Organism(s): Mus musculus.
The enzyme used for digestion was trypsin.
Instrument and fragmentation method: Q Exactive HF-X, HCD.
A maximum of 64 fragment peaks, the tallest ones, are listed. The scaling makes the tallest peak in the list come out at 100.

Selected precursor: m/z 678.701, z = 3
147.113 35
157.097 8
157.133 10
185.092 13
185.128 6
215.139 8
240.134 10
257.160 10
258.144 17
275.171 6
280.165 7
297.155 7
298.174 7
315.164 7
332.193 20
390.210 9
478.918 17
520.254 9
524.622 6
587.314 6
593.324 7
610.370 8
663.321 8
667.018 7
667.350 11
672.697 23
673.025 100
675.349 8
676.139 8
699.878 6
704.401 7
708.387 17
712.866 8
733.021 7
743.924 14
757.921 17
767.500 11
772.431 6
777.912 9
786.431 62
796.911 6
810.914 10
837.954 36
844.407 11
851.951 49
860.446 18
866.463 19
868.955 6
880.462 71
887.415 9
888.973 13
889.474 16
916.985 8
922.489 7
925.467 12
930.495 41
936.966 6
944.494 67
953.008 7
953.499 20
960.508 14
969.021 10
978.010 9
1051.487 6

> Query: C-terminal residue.
Lysine, written K.

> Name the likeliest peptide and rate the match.
PSIVGRPRHQGVMVGMGQK
ID confidence: firm, 99%

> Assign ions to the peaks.
m/z 147.113: y1
m/z 157.097: a2
m/z 185.092: b2
m/z 257.160: y2-H2O
m/z 258.144: y2-NH3
m/z 275.171: y2
m/z 280.165: b3-H2O
m/z 298.174: b3
m/z 315.164: y3-NH3
m/z 332.193: y3
m/z 520.254: y5
m/z 610.370: b6
m/z 672.697: prec-H2O^3+
m/z 673.025: prec-NH3^3+
m/z 699.878: b13-NH3^2+
m/z 708.387: b13^2+
m/z 712.866: y13^2+
m/z 757.921: b14^2+
m/z 777.912: b15-NH3^2+
m/z 786.431: b15^2+
m/z 810.914: y15-NH3^2+
m/z 851.951: b16^2+
m/z 860.446: y16-NH3^2+
m/z 868.955: y16^2+
m/z 880.462: b17^2+
m/z 916.985: y17-NH3^2+
m/z 944.494: b18^2+
m/z 960.508: y18-NH3^2+
m/z 969.021: y18^2+

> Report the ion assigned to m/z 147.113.
m/z 147.113 is assigned as y1, that is, the last residue (K), charge 1+.